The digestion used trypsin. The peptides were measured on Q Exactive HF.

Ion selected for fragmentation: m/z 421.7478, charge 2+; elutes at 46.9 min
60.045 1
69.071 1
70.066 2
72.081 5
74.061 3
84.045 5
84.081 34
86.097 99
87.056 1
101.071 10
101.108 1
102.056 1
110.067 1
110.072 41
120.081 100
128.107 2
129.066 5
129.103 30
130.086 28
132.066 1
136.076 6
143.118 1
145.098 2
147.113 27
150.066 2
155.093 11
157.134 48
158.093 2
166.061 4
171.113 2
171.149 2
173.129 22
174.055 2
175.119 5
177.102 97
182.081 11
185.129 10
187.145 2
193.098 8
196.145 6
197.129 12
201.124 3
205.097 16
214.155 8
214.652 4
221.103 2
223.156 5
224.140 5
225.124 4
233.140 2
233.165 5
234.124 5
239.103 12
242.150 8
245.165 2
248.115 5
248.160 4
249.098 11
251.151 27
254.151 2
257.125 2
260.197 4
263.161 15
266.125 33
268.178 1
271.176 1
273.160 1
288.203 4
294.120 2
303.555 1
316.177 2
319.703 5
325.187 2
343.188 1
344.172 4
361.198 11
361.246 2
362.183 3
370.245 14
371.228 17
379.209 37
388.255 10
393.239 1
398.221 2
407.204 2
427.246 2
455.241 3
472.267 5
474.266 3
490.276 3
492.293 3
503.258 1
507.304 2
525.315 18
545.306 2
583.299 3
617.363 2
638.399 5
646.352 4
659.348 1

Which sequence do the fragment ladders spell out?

Precursor m/z 421.7478, charge 2+, neutral mass 841.481 Da.

y ladder, starting at 19.018 for water plus a proton, read from the C-terminus:
y1 147.113: +128.095 = K
y2 260.197: +113.084 = L/I
y3 388.255: +128.058 = Q
y4 525.315: +137.060 = H
y5 638.399: +113.084 = L/I
From the last y ion to the intact peptide (MH+): 204.09 = maybe F + G; order not shown

With a proton (1.007) as the starting point, the b ladder from the N-terminus reads:
b2 205.097: +204.090 = maybe F + G; order not shown
b4 455.241: +250.144 = maybe H + L/I; order not shown
b5 583.299: +128.058 = Q
What is left from the last b ion to MH+ less water: 241.18 = maybe K + L/I; order not shown

Sequence with mass gaps: {204.090}LHQLK. L stands for leucine or isoleucine, which have the same mass.

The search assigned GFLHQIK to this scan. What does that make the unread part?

204.090: GF, 204.090 by calculation
Total: 841.481 Da calculated, 841.481 Da from the precursor.

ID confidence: confident
Peak labels:
mz,ion
84.045,Q-17 immonium
84.081,K-17 immonium
86.097,L/I immonium
101.071,Q immonium
101.108,K immonium
110.072,H immonium
120.081,F immonium
129.103,y1-18
130.086,y1-17
147.113,y1
177.102,a2
205.097,b2
214.155,internal QI-28
223.156,internal LH-28
242.150,internal QI
251.151,internal LH
260.197,y2
263.161,y4(2+)
266.125,internal HQ
319.703,y5(2+)
370.245,y3-18
371.228,y3-17
379.209,internal LHQ
388.255,y3
393.239,y6(2+)
398.221,internal FLH
427.246,a4
455.241,b4
492.293,internal LHQI
507.304,y4-18
525.315,y4
583.299,b5
638.399,y5